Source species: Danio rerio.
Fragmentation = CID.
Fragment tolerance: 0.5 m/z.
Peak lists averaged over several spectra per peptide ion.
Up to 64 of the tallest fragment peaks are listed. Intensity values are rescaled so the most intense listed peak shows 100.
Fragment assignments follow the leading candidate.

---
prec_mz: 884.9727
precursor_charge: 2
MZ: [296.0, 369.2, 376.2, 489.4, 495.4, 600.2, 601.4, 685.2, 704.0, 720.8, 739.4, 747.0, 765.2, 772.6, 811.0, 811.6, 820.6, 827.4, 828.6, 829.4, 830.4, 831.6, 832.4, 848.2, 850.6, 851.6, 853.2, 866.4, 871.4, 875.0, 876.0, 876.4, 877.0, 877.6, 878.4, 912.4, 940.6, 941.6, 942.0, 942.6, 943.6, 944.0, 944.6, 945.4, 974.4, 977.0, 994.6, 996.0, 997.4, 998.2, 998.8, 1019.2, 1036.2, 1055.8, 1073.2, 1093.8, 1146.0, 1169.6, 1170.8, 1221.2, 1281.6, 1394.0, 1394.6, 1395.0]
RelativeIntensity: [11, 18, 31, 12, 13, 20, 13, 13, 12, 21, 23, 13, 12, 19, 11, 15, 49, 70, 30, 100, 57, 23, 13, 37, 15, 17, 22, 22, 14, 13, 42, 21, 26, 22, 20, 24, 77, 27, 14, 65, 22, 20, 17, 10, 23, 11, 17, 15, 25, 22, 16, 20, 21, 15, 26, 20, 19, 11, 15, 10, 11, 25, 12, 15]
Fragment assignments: y7 at 829.4 | b9 at 940.6 | b8 at 827.4 | y8 at 942.6 | y7 13C at 830.4 | y15-18^2 at 820.6 | precursor-18^2 at 876.0 | y3 at 376.2 | b8 13C at 828.6 | b9 13C at 941.6 | b10 at 997.4 | y8 13C at 943.6 | b6 at 600.2 | y6 at 772.6 | y9 at 1055.8 | y4 at 489.4 | y10 at 1169.6
First choice: Q[Gln->pyro-Glu]FAAQANIIGPWIQTK
Probability: 99%
Mods: cyclisation to pyroglutamate on Q1; Calculated monoisotopic mass: 1767.9308 Da; Explained intensity: 45%; Cleavages seen: 7 of 15; Residues whose order the peaks leave open: Q1-A6, P11-W12, Q14-K16